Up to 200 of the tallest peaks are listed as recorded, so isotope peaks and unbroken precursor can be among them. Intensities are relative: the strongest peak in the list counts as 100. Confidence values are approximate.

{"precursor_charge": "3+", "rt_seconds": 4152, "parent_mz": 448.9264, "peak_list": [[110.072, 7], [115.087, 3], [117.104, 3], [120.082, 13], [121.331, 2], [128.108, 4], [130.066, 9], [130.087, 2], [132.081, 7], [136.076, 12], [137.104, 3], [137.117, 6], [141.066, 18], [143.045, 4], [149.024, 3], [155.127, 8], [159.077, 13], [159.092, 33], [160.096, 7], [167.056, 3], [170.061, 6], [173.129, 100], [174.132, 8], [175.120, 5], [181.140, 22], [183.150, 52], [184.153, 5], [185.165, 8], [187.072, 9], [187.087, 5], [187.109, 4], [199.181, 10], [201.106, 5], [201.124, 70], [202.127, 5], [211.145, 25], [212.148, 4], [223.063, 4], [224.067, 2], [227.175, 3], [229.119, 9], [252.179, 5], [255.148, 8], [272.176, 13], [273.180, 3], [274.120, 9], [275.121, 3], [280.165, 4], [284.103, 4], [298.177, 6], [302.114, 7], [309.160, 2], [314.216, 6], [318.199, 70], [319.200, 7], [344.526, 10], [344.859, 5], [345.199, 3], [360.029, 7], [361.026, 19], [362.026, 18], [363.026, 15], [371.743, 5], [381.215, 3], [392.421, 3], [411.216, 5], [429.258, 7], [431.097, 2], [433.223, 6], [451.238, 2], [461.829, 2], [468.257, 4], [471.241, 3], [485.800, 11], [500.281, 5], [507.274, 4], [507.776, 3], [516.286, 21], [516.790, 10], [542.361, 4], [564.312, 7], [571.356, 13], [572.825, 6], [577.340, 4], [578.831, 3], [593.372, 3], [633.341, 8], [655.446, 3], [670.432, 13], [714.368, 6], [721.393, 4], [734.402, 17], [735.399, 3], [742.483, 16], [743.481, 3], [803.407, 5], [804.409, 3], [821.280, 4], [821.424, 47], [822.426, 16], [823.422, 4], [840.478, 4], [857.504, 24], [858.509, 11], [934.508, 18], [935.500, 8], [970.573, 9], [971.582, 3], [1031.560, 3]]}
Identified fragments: 181.140 = y1; 318.199 = y2; 433.223 = y3; 633.341 = y5; 821.424 = y7; 411.216 = y7++; 934.508 = y8; 1031.560 = y9; 516.286 = y9++; 344.526 = y9+++; 572.825 = y10++; 201.124 = b2; 803.407 = y7-H2O; 507.274 = y9-H2O++; 564.312 = y10-NH3++; 593.372 = b6-H2O; 173.129 = a2; 183.150 = int LP-CO; 199.181 = int LL-CO; 211.145 = int LP; 227.175 = int LL; 229.119 = int LD; 280.165 = int PLS-H2O; 298.177 = int PLS; 110.072 = imm. H; 174.132 = a2 isotope; 184.153 = int LP-CO isotope; 202.127 = b2 isotope; 212.148 = int LP isotope; 319.200 = y2 isotope; 344.859 = y9+++ isotope; 507.776 = y9-H2O++ isotope; 516.790 = y9++ isotope; 804.409 = y7-H2O isotope; 822.426 = y7 isotope
Call: SLLPLSTSLDHR(+6.02)
How sure: 99%
Could also be: nothing close
Calculated monoisotopic mass: 1343.7504 Da; Protein's organism: Homo sapiens; Measured neutral mass: 1343.757 Da; Stretches of unproven order: S1-L2, S6-T7, S8-L9

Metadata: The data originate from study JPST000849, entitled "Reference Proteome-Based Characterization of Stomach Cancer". The sample originates from Homo sapiens. Sample details: strain: SNU-16; material: cells; health: stomach cancer; fraction: fraction 6. Peptides were produced with trypsin as the protease. For these measurements the instrument was Q Exactive and fragmentation was done by HCD.